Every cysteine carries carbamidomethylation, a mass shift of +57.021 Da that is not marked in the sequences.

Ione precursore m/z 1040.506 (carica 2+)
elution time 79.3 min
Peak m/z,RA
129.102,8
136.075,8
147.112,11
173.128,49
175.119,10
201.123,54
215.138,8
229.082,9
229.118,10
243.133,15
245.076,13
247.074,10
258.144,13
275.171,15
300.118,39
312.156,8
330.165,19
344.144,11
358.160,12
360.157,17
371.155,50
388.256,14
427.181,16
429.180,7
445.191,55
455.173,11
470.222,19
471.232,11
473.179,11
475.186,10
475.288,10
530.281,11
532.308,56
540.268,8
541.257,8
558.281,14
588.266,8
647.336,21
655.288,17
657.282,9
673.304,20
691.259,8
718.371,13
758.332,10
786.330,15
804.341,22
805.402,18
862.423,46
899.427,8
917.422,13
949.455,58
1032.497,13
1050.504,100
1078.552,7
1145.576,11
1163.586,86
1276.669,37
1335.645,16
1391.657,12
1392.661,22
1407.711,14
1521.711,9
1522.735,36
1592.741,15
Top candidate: SLEDIDMLLTSGSADGSLQK
Probability correct: 99%
Calculated mass: 2079.0042 Da; Share of listed intensity explained: 77%; Bonds covered: 18 of 19; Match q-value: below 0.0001; Protein match: Outer dynein arm-docking complex subunit 4 (Odad4, Q9D4B2); Location: 275-294
Annotation:
- 147.11: y1
- 275.17: y2
- 388.26: y3
- 475.29: y4
- 532.31: y5
- 647.34: y6
- 718.37: y7
- 805.40: y8
- 862.42: y9
- 949.46: y10
- 1050.50: y11
- 1163.59: y12
- 1276.67: y13
- 1407.71: y14
- 1522.74: y15
- 201.12: b2
- 330.17: b3
- 445.19: b4
- 558.28: b5
- 673.30: b6
- 804.34: b7
- 917.42: b8
- 129.10: y1-H2O
- 258.14: y2-NH3
- 1032.50: y11-H2O
- 1145.58: y12-H2O
- 312.16: b3-H2O
- 427.18: b4-H2O
- 540.27: b5-H2O
- 655.29: b6-H2O
- 786.33: b7-H2O
- 173.13: a2
- 530.28: a5
- 215.14: LT internal
- 229.12: DI internal
- 243.13: LE internal
- 245.08: ED internal
- 247.07: DM internal
- 344.14: DID internal
- 358.16: LED internal
- 360.16: IDM internal
- 475.19: DIDM internal

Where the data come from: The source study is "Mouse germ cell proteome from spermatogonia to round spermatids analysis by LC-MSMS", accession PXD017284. Sample origin: Mus musculus. Recorded for this sample: material: male germ cells; time: round spermatids; fraction: fraction 1. The proteins had been digested by trypsin. For these measurements the instrument was Q Exactive HF and fragmentation was done by HCD.